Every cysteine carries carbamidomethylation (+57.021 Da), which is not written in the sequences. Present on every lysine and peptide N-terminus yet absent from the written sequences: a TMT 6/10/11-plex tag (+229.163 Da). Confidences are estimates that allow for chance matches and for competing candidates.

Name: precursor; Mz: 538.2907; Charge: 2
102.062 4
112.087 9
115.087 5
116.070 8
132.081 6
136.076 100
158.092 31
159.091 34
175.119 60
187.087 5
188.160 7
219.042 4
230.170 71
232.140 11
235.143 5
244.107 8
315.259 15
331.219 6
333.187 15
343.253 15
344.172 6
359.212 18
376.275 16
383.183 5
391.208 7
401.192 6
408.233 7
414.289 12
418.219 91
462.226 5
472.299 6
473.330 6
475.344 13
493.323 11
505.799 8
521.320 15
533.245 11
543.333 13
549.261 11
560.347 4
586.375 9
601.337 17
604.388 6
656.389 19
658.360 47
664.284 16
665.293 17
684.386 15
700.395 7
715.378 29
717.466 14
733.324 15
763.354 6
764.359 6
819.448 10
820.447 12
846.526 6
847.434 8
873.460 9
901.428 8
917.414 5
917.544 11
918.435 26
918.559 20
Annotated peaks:
| m/z | ion |
|---|---|
| 175.119 | y1 |
| 418.219 | y3 |
| 533.245 | y4 |
| 733.324 | y6 |
| 343.253 | b1 |
| 414.289 | b2 |
| 543.333 | b3 |
| 658.360 | b4 |
| 715.378 | b5 |
| 158.092 | y1-17 |
| 344.172 | y2-17 |
| 401.192 | y3-17 |
| 315.259 | a1 |
| 112.087 | R-17 immonium |
| 159.091 | W immonium |
| 230.170 | tag ion |
Hits:
1. IAEDGWR: 0.99
Modifications: only the fixed ones
Calculated mass: 1074.5661 Da
Explained intensity: 45%
Bond coverage: 6 of 6
Protein's organism: Gallus gallus

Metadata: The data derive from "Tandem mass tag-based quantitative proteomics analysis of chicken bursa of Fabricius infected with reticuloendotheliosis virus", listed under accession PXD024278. The sample derives from Gallus gallus. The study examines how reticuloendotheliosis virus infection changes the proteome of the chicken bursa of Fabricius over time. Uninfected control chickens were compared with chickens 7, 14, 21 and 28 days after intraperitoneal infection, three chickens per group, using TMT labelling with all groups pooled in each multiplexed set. Recorded for this sample: strain: specific-pathogen-free chicken; material: bursa of Fabricius; fraction: 5. Digestion: trypsin. Fragmentation: HCD; instrument: Q Exactive Plus.